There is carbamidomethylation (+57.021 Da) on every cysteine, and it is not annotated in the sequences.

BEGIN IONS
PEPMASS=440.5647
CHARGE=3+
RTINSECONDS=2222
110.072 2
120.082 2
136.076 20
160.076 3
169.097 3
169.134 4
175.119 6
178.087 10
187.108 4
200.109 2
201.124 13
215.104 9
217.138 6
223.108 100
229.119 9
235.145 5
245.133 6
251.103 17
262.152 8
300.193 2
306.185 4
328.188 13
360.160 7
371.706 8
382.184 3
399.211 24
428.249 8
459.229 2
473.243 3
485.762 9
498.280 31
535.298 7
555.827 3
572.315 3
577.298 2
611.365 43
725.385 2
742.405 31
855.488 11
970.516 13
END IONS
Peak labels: 175.119 -> y1; 262.152 -> y2; 399.211 -> y3; 200.109 -> y3^2+; 498.280 -> y4; 611.365 -> y5; 306.185 -> y5^2+; 742.405 -> y6; 371.706 -> y6^2+; 855.488 -> y7; 428.249 -> y7^2+; 970.516 -> y8; 485.762 -> y8^2+; 535.298 -> y9^2+; 251.103 -> b2; 382.184 -> y3-17; 725.385 -> y6-17; 223.108 -> a2; 187.108 -> int. VD-28; 201.124 -> int. DL-28; 215.104 -> int. VD; 217.138 -> int. LM-28; 229.119 -> int. DL; 245.133 -> int. LM; 328.188 -> int. VDL; 360.160 -> int. DLM; 459.229 -> int. VDLM; 473.243 -> int. DLML; 110.072 -> imm. H; 136.076 -> imm. Y
Best candidate: SYVDLMLVHSR (firm, 99%)
Elemental formula: C58H94N16O17S | Error: +1.4 ppm | Backbone bonds with an ion: 9 of 10 | Protein's organism: Homo sapiens | Observed mass: 1318.672 Da

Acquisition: The biological material was derived from Homo sapiens. MS/MS fragmentation: HCD.